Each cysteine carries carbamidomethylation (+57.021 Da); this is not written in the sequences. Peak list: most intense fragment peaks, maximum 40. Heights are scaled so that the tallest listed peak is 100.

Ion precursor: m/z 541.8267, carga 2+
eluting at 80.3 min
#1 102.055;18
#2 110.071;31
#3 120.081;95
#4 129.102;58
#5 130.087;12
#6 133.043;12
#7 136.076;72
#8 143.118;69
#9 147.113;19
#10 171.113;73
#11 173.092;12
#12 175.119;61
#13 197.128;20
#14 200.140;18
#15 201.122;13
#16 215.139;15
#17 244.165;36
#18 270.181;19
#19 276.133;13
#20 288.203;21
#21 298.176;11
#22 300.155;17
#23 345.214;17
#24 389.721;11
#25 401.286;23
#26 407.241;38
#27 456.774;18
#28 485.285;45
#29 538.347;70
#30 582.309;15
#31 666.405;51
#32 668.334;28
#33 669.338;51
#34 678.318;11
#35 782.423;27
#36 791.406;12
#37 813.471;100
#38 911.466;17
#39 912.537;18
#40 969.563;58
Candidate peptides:
* IGVFQHIIR	0.99
Mods: none; Calculated monoisotopic mass: 1081.6396 Da; Precursor error: -0.7 ppm; Backbone bonds with an ion: 8 of 8
Annotated peaks: 110.071 = imm H; 120.081 = imm F; 143.118 = a2; 171.113 = b2; 175.119 = y1; 270.181 = b3; 276.133 = internal FQ; 288.203 = y2; 401.286 = y3; 407.241 = y6++; 456.774 = y7++; 485.285 = y8++; 538.347 = y4; 666.405 = y5; 813.471 = y6; 912.537 = y7; 969.563 = y8

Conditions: The analysed material came from Mus musculus. Sample details: genotype: wild type; material: kidney; extract: integral membrane fraction (carbonate-extracted); time: adult. Proteolysis: trypsin.